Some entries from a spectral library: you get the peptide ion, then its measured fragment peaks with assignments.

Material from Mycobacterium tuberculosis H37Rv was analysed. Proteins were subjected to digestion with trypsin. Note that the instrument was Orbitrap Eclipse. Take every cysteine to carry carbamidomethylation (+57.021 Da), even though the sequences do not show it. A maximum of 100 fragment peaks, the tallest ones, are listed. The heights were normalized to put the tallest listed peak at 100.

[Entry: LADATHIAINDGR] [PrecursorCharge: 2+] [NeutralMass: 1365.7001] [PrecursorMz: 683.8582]
Ion m/z & Int. & label \\
110.071 & 21 & immonium H \\
120.080 & 5 &  \\
128.160 & 6 &  \\
129.102 & 7 &  \\
133.043 & 10 &  \\
155.081 & 12 &  \\
157.133 & 10 & a2 \\
159.077 & 10 &  \\
169.134 & 16 &  \\
173.225 & 6 &  \\
175.119 & 13 & y1 \\
181.656 & 21 &  \\
185.092 & 17 &  \\
185.129 & 9 & b2 \\
190.799 & 7 &  \\
199.108 & 10 &  \\
200.139 & 21 &  \\
203.102 & 8 &  \\
211.124 & 8 &  \\
213.087 & 8 &  \\
221.084 & 19 &  \\
223.156 & 14 &  \\
226.118 & 16 &  \\
232.141 & 51 & y2 \\
238.450 & 7 &  \\
259.106 & 9 &  \\
277.117 & 9 &  \\
281.052 & 11 &  \\
294.151 & 17 &  \\
295.104 & 8 &  \\
300.157 & 24 & b3 \\
308.202 & 8 &  \\
331.163 & 45 &  \\
341.019 & 42 &  \\
355.071 & 39 &  \\
355.161 & 19 &  \\
359.029 & 35 &  \\
386.213 & 9 &  \\
400.213 & 9 &  \\
423.162 & 12 &  \\
423.230 & 8 &  \\
424.234 & 16 &  \\
429.091 & 33 &  \\
431.217 & 8 &  \\
448.243 & 19 & y8^2+ \\
450.735 & 14 &  \\
454.231 & 11 & b5-H2O \\
461.218 & 10 & y4 \\
462.283 & 8 &  \\
464.231 & 15 &  \\
488.232 & 30 &  \\
490.280 & 14 &  \\
492.223 & 31 &  \\
496.216 & 12 &  \\
498.769 & 9 & y9^2+ \\
509.697 & 8 &  \\
510.298 & 11 &  \\
523.300 & 13 &  \\
534.280 & 11 & y10^2+ \\
539.282 & 11 &  \\
574.298 & 16 & y5 \\
581.310 & 15 & a6 \\
587.299 & 23 &  \\
591.293 & 15 & b6-H2O \\
591.803 & 22 & y11^2+ \\
600.313 & 14 &  \\
609.306 & 26 & b6 \\
627.306 & 15 & y12^2+ \\
645.334 & 100 & y6 \\
648.808 & 13 &  \\
652.837 & 39 &  \\
686.352 & 12 &  \\
719.422 & 55 &  \\
722.388 & 15 & b7 \\
758.417 & 61 & y7 \\
783.422 & 44 &  \\
793.418 & 14 & b8 \\
799.416 & 16 &  \\
851.160 & 10 &  \\
895.478 & 45 & y8 \\
923.459 & 11 &  \\
936.482 & 11 &  \\
974.506 & 23 &  \\
989.466 & 10 &  \\
996.524 & 21 & y9 \\
1029.488 & 11 &  \\
1077.517 & 10 &  \\
Estimated probability: 99%

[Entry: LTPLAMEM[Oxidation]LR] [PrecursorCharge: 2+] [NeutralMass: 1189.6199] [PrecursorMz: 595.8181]
Ion m/z & Int. & label \\
110.071 & 8 &  \\
113.071 & 2 &  \\
119.049 & 2 &  \\
120.081 & 8 &  \\
122.095 & 2 &  \\
127.086 & 8 &  \\
129.102 & 14 &  \\
130.085 & 3 &  \\
136.075 & 20 &  \\
140.864 & 3 &  \\
142.123 & 9 &  \\
147.114 & 3 &  \\
152.107 & 5 &  \\
157.133 & 4 &  \\
158.093 & 5 & y1-NH3 \\
169.133 & 5 &  \\
171.113 & 5 &  \\
173.128 & 7 &  \\
175.089 & 6 &  \\
175.119 & 17 & y1 \\
181.096 & 4 &  \\
181.658 & 12 &  \\
183.149 & 64 &  \\
185.072 & 3 &  \\
185.091 & 3 &  \\
187.071 & 3 &  \\
187.107 & 8 &  \\
187.144 & 17 & a2 \\
196.322 & 3 &  \\
197.129 & 4 & b2-H2O \\
201.123 & 16 &  \\
211.144 & 28 &  \\
215.139 & 12 & b2 \\
219.134 & 7 &  \\
226.119 & 5 &  \\
228.134 & 4 &  \\
229.118 & 3 &  \\
233.092 & 7 &  \\
237.124 & 51 &  \\
240.136 & 3 &  \\
255.150 & 3 &  \\
258.147 & 4 &  \\
261.086 & 3 &  \\
265.119 & 63 &  \\
272.171 & 7 &  \\
278.114 & 7 &  \\
282.181 & 17 & int(PLA) \\
288.203 & 6 & y2 \\
294.180 & 5 & b3-H2O \\
314.208 & 4 &  \\
318.149 & 3 &  \\
326.174 & 4 &  \\
332.124 & 4 &  \\
332.219 & 9 &  \\
339.206 & 3 &  \\
349.153 & 4 &  \\
354.217 & 4 &  \\
355.068 & 5 &  \\
356.074 & 6 &  \\
357.068 & 7 &  \\
360.192 & 3 &  \\
378.202 & 13 &  \\
435.240 & 6 & y3 \\
447.226 & 6 &  \\
456.753 & 11 & y8-CH4SO^2+ \\
465.243 & 6 &  \\
488.753 & 67 & y8^2+ \\
500.284 & 6 & y4-CH4SO \\
501.510 & 4 &  \\
504.268 & 6 &  \\
522.319 & 6 &  \\
535.302 & 3 &  \\
539.275 & 5 & y9^2+ \\
564.283 & 12 & y4 \\
578.318 & 9 &  \\
589.827 & 4 &  \\
607.360 & 4 &  \\
631.320 & 11 & y5-CH4SO \\
632.332 & 4 &  \\
633.306 & 4 &  \\
663.326 & 5 &  \\
669.842 & 4 &  \\
675.336 & 4 &  \\
695.325 & 29 & y5 \\
702.363 & 53 & y6-CH4SO \\
738.406 & 6 &  \\
747.404 & 4 &  \\
763.411 & 7 &  \\
764.400 & 5 &  \\
766.361 & 100 & y6 \\
815.445 & 22 & y7-CH4SO \\
829.483 & 10 &  \\
875.472 & 6 &  \\
879.444 & 39 & y7 \\
912.500 & 44 & y8-CH4SO \\
948.551 & 8 &  \\
976.497 & 29 & y8 \\
988.519 & 4 &  \\
992.548 & 7 &  \\
1178.622 & 4 &  \\
Estimated probability: 99%